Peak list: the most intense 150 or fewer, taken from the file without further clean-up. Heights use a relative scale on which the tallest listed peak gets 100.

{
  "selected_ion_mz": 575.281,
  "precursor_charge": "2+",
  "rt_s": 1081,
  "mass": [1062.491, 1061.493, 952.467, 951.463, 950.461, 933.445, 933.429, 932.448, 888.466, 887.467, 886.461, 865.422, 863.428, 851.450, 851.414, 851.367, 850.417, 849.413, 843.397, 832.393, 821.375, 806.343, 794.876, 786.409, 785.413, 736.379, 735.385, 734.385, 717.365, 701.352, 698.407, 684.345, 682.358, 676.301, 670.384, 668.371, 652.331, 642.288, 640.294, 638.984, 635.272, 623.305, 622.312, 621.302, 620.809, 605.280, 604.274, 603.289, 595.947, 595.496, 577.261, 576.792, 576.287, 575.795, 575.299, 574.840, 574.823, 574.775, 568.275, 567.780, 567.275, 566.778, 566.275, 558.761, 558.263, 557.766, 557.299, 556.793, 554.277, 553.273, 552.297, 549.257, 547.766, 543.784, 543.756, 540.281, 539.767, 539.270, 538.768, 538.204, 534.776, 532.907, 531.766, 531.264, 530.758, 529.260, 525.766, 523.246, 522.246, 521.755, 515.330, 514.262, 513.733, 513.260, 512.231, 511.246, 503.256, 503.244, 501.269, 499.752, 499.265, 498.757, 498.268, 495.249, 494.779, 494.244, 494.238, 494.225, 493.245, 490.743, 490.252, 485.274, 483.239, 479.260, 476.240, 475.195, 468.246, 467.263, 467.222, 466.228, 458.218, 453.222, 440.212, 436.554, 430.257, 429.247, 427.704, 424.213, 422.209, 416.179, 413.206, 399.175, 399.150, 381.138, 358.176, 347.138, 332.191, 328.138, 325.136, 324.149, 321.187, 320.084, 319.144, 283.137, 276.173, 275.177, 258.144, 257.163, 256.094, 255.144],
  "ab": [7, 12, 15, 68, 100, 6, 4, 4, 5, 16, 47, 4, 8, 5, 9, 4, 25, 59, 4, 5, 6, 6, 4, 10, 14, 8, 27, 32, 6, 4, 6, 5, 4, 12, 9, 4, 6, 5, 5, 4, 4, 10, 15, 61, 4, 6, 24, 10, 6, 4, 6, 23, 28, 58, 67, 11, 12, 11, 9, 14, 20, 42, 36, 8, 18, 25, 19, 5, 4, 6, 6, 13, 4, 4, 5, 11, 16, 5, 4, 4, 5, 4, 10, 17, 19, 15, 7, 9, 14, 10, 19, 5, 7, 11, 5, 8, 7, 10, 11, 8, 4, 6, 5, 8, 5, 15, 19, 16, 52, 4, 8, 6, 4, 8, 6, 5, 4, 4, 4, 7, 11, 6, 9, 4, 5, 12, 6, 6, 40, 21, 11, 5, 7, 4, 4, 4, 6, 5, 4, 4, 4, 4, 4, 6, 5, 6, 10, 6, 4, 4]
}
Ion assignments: [(422.209, "y(3)"), (493.245, "y(4)"), (621.302, "y(5)"), (734.385, "y(6)"), (849.413, "y(7)"), (950.461, "y(8)"), (539.767, "y(9)++"), (416.179, "b(4)"), (529.260, "b(5)"), (257.163, "y(2)-H2O"), (258.144, "y(2)-NH3"), (429.247, "y(4)-CH4SO"), (604.274, "y(5)-NH3"), (670.384, "y(6)-CH4SO"), (717.365, "y(6)-NH3"), (785.413, "y(7)-CH4SO"), (832.393, "y(7)-NH3"), (886.461, "y(8)-CH4SO"), (932.448, "y(8)-H2O"), (933.429, "y(8)-NH3"), (467.222, "y(8)-NH3++"), (1061.493, "y(9)-NH3"), (530.758, "y(9)-H2O++"), (283.137, "b(3)-H2O"), (399.150, "b(4)-NH3"), (511.246, "b(5)-H2O"), (512.231, "b(5)-NH3"), (640.294, "b(6)-NH3"), (501.269, "a(5)"), (566.275, "p-H2O++"), (347.138, "int(QAM[Oxidation])"), (475.195, "int(QAM[Oxidation]Q)"), (494.244, "y(4) isotope"), (495.249, "y(4) 2nd isotope"), (531.264, "y(9)-H2O++ isotope"), (531.766, "y(9)-H2O++ 2nd isotope"), (566.778, "p-H2O++ isotope"), (567.275, "p-H2O++ 2nd isotope"), (567.780, "p-H2O++ 3rd isotope"), (605.280, "y(5)-NH3 isotope"), (735.385, "y(6) isotope"), (850.417, "y(7) isotope"), (851.414, "y(7) 2nd isotope"), (887.467, "y(8)-CH4SO isotope"), (888.466, "y(8)-CH4SO 2nd isotope"), (951.463, "y(8) isotope"), (952.467, "y(8) 2nd isotope"), (1062.491, "y(9)-NH3 isotope")]
Putative peptide: AQTDIQAM[Oxidation]QK
Probability correct: 0.99
Could also be: n/a
PTMs: oxidation on M8
Formula: C46H80N14O18S
Backbone bonds with an ion: 7 of 9
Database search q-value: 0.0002
Residues whose order the peaks leave open: M8-K10

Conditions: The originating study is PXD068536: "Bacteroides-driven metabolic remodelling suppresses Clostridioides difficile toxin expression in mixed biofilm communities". Organism of origin: Phocaeicola dorei CL02T00C15. The study asks how Bacteroides species change Clostridioides difficile toxin expression in mixed biofilms. Proteomics compares Phocaeicola (Bacteroides) dorei biofilms grown alone with biofilms co-cultured with C. difficile, three biological replicates each. Sample details: strain: CL02T00C15; medium: SAB+ broth. Cleaved with trypsin. MS/MS acquired on timsTOF Pro.